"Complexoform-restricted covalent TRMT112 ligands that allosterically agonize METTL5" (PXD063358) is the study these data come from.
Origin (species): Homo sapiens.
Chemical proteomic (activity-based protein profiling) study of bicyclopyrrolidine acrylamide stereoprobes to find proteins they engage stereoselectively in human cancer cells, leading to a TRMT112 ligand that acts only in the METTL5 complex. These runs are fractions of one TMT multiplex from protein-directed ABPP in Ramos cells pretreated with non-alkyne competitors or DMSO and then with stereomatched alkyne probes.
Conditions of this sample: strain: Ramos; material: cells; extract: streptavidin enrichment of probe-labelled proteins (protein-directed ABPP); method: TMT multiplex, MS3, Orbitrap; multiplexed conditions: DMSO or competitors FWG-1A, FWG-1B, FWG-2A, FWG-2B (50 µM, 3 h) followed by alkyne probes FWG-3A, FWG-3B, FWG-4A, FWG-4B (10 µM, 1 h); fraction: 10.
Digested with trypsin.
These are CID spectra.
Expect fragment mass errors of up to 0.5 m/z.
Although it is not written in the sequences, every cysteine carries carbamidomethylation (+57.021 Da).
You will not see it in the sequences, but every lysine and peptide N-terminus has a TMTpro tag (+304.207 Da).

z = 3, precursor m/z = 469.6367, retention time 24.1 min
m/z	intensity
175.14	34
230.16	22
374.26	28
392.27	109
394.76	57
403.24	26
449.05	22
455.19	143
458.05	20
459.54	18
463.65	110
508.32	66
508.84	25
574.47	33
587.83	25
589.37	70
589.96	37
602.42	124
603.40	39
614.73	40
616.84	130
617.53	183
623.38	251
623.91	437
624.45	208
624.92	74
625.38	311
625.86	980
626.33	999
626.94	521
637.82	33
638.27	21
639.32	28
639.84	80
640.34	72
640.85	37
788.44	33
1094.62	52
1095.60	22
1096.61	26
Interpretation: SPLPTKR (highly likely, 90%)
Formula: C51[13C]14H113N13[15N]4O16
Monoisotopic mass: 1405.8902 Da
Mass error: -1.4 ppm
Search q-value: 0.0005
Stretches of unproven order: P2-L3, P4-K6
Annotated peaks: 175.14 = y1, 403.24 = y4++, 508.32 = y6++, 392.27 = b1, 602.42 = b3, 616.84 = b6++, 589.37 = y2-H2O, 574.47 = a3, 463.65 = precursor-H2O+++, 603.40 = b3 iso1